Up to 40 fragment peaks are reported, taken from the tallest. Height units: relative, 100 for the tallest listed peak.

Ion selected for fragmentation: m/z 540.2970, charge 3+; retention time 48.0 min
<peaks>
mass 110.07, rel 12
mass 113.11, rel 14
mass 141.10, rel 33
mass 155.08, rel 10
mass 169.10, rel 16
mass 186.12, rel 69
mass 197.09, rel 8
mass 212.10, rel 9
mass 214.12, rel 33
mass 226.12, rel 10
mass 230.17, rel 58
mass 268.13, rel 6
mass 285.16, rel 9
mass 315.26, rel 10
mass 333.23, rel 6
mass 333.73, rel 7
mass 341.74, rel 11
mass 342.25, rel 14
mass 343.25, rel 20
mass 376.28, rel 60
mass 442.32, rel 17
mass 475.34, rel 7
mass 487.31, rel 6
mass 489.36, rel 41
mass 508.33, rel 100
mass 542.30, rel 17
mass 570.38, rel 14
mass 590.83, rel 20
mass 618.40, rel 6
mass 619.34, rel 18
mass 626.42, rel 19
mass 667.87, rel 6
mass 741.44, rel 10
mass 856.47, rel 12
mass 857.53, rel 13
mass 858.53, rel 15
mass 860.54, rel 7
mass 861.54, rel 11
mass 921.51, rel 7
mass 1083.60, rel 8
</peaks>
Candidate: NVAPGPGGLDDHLK(+229.16) 99%
Formula: C68[13C]4H116N19[15N]O22; Calculated mass: 1617.8678 Da; Share of listed intensity explained: 63%; Bond coverage: 10 of 13; From protein: Coatomer subunit alpha (alphaCOP, O77285)
What each peak is:
<peaks>
mass 110.07, rel 12, assignment H immonium
mass 113.11, rel 14, assignment unknown
mass 141.10, rel 33, assignment int. AP-CO
mass 155.08, rel 10, assignment int. PG
mass 169.10, rel 16, assignment int. AP
mass 186.12, rel 69, assignment a2
mass 197.09, rel 8, assignment b2-NH3
mass 212.10, rel 9, assignment int. GPG
mass 214.12, rel 33, assignment b2
mass 226.12, rel 10, assignment int. APG
mass 230.17, rel 58, assignment intact tag
mass 268.13, rel 6, assignment b3-NH3
mass 285.16, rel 9, assignment b3
mass 315.26, rel 10, assignment unknown
mass 333.23, rel 6, assignment unknown
mass 333.73, rel 7, assignment unknown
mass 341.74, rel 11, assignment unknown
mass 342.25, rel 14, assignment unknown
mass 343.25, rel 20, assignment unknown
mass 376.28, rel 60, assignment y1
mass 442.32, rel 17, assignment unknown
mass 475.34, rel 7, assignment unknown
mass 487.31, rel 6, assignment unknown
mass 489.36, rel 41, assignment y2
mass 508.33, rel 100, assignment unknown
mass 542.30, rel 17, assignment y8++
mass 570.38, rel 14, assignment unknown
mass 590.83, rel 20, assignment y9++
mass 618.40, rel 6, assignment unknown
mass 619.34, rel 18, assignment y10++
mass 626.42, rel 19, assignment y3
mass 667.87, rel 6, assignment y11++
mass 741.44, rel 10, assignment y4
mass 856.47, rel 12, assignment y5
mass 857.53, rel 13, assignment unknown
mass 858.53, rel 15, assignment unknown
mass 860.54, rel 7, assignment unknown
mass 861.54, rel 11, assignment unknown
mass 921.51, rel 7, assignment unknown
mass 1083.60, rel 8, assignment y8
</peaks>

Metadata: Sample from Drosophila melanogaster. Experimental condition: material: embryos; time: 18-24 h after egg laying; extract: anti-HA immunoprecipitation; mixed conditions: BRWD3-HA IP and Oregon-R control IP, 3 replicates each. Proteolysis: trypsin. Precursors were fragmented using HCD; instrument: Orbitrap Fusion.